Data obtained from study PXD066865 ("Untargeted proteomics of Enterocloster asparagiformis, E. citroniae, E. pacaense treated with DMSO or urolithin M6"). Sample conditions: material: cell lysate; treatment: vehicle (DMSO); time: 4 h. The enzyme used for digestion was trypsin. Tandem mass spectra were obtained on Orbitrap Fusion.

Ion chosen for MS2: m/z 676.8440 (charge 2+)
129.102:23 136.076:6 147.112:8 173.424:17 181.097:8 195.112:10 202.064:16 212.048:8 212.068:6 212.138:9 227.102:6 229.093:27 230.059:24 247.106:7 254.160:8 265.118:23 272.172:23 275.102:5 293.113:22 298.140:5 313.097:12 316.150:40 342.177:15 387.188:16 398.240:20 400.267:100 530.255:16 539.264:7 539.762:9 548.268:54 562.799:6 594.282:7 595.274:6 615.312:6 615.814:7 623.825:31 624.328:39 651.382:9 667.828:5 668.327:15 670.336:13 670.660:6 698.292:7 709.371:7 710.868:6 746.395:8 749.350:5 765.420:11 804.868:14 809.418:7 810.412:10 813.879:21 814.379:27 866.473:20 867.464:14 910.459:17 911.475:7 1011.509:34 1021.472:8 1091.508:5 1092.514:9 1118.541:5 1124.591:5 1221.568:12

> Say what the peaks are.
- y1 +K, 147.112
- y6, 809.418
- y7 +T, 910.459
- y8 +T, 1011.509
- y9 +I, 1124.591
- y9^2+, 562.799
- b2 +NN, 229.093
- b3 +I, 342.177
- b9^2+, 539.264
- y1-18, 129.102
- b2-17, 212.068
- b10-17^2+, 595.274
- prec-17^2+, 668.327
- b9^2+ M+1, 539.762

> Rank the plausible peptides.
NNITTTEFREK - confident, 99%

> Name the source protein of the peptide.
Chromosomal replication initiator protein DnaA (dnaA, A0A3E2V1T2, Enterocloster citroniae), residues 202 to 212; it is shared, with other genes numbering 2.

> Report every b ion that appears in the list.
b2, b3 and b9.